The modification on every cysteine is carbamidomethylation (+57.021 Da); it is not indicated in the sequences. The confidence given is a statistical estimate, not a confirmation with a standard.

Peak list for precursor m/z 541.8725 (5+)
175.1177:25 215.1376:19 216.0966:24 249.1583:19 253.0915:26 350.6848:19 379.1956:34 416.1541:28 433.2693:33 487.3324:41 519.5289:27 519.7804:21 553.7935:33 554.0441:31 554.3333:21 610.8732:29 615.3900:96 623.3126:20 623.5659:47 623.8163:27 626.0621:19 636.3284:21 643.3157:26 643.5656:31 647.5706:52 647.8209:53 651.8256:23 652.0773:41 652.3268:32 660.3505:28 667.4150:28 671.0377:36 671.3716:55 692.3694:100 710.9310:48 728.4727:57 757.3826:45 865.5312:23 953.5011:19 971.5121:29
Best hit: TNYDHPSAM(+15.99)DHSLLLEHLQALKR
Estimated confidence: near certain
Mods: oxidation on M9
Elemental formula: C117H185N35O37S
Matched intensity: 40%
Cleavages seen: 11 of 22
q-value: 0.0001
Measured neutral mass: 2704.326 Da
Stretches of unproven order: T1-N2, Y3-H5, P6-H11, L15-E16, A20-K22
Ion assignments:
* 175.1177 = y1+
* 487.3324 = y4+
* 615.3900 = y5+
* 728.4727 = y6+
* 865.5312 = y7+
* 433.2693 = y7++
* 554.3333 = y9++
* 610.8732 = y10++
* 667.4150 = y11++
* 710.9310 = y12++
* 692.3694 = y18+++
* 216.0966 = b2+
* 416.1541 = internal-YDH

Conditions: The sample was digested using trypsin. Acquisition: HCD on Orbitrap Fusion Lumos.